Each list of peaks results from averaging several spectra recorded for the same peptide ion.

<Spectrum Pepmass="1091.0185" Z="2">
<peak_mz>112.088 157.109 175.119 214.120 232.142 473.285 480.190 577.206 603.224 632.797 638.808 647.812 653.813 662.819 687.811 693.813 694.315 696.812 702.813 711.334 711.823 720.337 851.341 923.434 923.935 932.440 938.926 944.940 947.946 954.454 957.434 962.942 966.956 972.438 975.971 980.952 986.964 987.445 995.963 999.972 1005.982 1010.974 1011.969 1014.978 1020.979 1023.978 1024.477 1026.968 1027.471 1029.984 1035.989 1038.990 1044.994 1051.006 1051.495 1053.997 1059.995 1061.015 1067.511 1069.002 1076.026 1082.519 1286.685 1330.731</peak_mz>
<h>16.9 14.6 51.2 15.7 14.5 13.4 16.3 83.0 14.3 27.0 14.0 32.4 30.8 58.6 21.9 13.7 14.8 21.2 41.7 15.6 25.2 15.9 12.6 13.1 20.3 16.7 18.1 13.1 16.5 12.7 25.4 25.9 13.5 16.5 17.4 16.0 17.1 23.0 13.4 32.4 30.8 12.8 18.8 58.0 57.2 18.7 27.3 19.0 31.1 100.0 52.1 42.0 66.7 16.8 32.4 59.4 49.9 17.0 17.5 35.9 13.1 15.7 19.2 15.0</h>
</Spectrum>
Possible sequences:
  VNPGGSVSDTVISAGGGQSLQGR and a potassium ion in place of a proton (+37.956 Da), position not fixed by the fragments [60%]
Assignments:
112.088,immonium R-NH3
157.109,y1-H2O
175.119,y1
214.120,b2
232.142,y2
473.285,y4
851.341,b9
975.971,y21-NH3 2+
1082.519,p-NH3 2+
1330.731,y14

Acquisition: Taxon: Escherichia coli. The experiment used HCD for fragmentation.